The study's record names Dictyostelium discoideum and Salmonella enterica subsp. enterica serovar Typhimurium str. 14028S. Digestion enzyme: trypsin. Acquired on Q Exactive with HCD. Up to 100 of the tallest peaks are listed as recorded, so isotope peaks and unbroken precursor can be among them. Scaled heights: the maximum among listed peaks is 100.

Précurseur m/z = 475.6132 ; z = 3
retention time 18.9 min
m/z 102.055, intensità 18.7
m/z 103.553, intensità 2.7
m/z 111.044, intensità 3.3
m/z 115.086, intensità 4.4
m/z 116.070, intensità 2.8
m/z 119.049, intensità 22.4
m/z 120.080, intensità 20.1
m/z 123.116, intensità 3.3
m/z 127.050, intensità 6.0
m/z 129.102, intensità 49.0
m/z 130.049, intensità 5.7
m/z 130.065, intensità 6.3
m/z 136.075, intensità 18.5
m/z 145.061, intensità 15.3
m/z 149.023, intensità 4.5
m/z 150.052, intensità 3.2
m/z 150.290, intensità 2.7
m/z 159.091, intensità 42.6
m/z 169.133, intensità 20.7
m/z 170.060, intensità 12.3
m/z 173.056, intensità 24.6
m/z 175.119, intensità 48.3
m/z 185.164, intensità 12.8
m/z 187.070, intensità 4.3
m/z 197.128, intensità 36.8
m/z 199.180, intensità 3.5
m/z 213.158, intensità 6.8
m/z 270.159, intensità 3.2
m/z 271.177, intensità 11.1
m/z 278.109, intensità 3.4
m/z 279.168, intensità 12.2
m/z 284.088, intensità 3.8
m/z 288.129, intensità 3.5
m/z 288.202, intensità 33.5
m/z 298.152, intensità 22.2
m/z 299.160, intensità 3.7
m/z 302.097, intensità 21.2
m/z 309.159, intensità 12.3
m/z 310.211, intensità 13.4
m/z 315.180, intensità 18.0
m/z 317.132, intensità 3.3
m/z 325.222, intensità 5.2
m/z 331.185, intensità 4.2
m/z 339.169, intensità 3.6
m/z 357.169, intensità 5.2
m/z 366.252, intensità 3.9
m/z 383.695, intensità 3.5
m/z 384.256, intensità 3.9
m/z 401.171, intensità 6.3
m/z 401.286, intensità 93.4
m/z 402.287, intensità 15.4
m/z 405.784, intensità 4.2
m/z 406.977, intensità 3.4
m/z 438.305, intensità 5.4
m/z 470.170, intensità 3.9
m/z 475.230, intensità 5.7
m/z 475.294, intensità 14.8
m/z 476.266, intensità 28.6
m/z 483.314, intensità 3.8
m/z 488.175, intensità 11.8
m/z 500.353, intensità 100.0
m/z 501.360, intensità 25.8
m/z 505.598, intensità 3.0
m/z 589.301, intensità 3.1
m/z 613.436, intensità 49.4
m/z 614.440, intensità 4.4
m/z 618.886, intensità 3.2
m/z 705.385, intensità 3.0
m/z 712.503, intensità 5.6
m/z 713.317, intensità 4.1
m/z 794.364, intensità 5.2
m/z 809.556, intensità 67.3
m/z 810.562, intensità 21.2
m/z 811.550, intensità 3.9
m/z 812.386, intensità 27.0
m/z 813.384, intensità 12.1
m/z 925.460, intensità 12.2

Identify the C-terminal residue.
R = arginine.

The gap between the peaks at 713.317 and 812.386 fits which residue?
The gap comes to 99.069. The residue that fits is valine (V), residue mass 99.068.

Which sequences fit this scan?
DGQ(deam)WKPVLVLLR
Estimated probability: 99%

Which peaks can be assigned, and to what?
145.061,a2
159.091,Imm-W
169.133,internal-PV-CO
173.056,b2
175.119,y1
185.164,internal-VL-CO
187.070,internal-GQ(deam)
197.128,internal-PV
213.158,internal-VL
271.177,y2-NH3
284.088,b3-H2O
288.202,y2
302.097,b3
310.211,internal-PVL
315.180,internal-WK
325.222,internal-KPV
357.169,b6++
384.256,y3-NH3
401.286,y3
402.287,y3 13C
438.305,internal-KPVL
470.170,b4-H2O
488.175,b4
500.353,y4
501.360,y4 13C
613.436,y5
614.440,y5 13C
712.503,y6
713.317,b6
809.556,y7
810.562,y7 13C
812.386,b7
813.384,b7 13C
925.460,b8

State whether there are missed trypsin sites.
The peptide contains none.

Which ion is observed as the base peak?
mz=500.353; ion=y4; description=the last 4 residues (VLLR), charge 1+

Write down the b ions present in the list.
b2, b3, b4, b6, b7 and b8.

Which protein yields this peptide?
Actin-related protein 2/3 complex subunit 1 (arcA, O96622, Dictyostelium discoideum), residues 85 to 96.